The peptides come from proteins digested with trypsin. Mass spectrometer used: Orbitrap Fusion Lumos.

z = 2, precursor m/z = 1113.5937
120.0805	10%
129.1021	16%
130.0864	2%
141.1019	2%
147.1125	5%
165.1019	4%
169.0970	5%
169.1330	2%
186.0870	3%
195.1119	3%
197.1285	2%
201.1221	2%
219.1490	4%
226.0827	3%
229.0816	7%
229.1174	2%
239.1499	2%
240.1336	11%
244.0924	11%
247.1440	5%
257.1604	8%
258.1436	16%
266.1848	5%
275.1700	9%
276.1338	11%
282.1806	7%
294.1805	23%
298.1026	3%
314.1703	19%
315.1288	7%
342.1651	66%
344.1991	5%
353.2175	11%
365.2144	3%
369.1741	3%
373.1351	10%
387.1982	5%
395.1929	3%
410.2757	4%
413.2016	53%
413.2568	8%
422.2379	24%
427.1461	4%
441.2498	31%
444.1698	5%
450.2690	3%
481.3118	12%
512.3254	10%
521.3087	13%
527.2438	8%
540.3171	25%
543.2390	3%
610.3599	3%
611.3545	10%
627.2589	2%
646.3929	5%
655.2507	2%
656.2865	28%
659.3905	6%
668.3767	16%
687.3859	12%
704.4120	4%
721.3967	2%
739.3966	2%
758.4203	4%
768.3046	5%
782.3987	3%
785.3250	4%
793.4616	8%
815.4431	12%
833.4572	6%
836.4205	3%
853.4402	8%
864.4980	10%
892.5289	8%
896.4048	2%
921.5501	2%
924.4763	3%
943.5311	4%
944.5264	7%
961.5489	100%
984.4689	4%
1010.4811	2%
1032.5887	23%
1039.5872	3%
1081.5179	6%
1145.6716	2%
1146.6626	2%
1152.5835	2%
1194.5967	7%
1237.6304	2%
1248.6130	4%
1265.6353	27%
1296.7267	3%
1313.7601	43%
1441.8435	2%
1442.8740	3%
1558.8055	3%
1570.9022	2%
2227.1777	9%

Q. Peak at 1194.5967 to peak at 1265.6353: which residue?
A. Here the gap is 71.0386, a match for alanine (A) with its residue mass of 71.0371.

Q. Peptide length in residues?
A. 20 residues.

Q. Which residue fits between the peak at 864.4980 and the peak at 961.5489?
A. Gap of 97.0509 observed, consistent with residue mass 97.0528 for proline (P).

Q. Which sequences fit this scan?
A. [Acetyl]-ADLANEEKPAIAPPVFVFQK
How sure: 99%

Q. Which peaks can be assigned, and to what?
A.
961.5489 y8
342.1651 b3
413.2016 b4
1313.7601 y12
441.2498 PPVF internal
656.2865 b6
1265.6353 b12
540.3171 PPVFV internal
422.2379 y3
294.1805 PPV internal
1032.5887 y9
314.1703 a3
258.1436 y2-NH3
668.3767 y5
129.1021 y1-H2O
521.3087 y4
687.3859 PPVFVF internal
353.2175 PAIA internal
244.0924 NE internal
276.1338 FQ internal
864.4980 y7
120.0805 F immonium
373.1351 NEE internal
275.1700 y2
257.1604 y2-H2O
527.2438 b5
853.4402 b16²⁺
944.5264 y8-NH3
282.1806 PAI internal
229.0816 b2
315.1288 ANE internal
1194.5967 b11
1081.5179 b10
768.3046 b7-NH3
444.1698 ANEE internal
169.0970 PA internal
344.1991 PVF internal
147.1125 y1
247.1440 VF internal
1248.6130 b12-NH3
410.2757 KPAI internal
219.1490 VF-CO internal
785.3250 b7
186.0870 AN internal
1558.8055 b15
1296.7267 y12-NH3
450.2690 PAIAP internal
395.1929 b4-H2O
195.1119 PP internal
226.0827 NE-H2O internal
1441.8435 y13
197.1285 PV internal
896.4048 b8-NH3
1145.6716 y10
1570.9022 y14
141.1019 PA-CO internal
201.1221 DL-CO internal
1010.4811 b9
169.1330 PV-CO internal
130.0864 y1-NH3
229.1174 DL internal

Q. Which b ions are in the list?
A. b2, b3, b4, b5, b6, b7, b9, b10, b11, b12, b15 and b16.

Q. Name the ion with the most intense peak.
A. That's y8 at m/z 961.5489, in other words the last 8 residues (PPVFVFQK), charge 1+.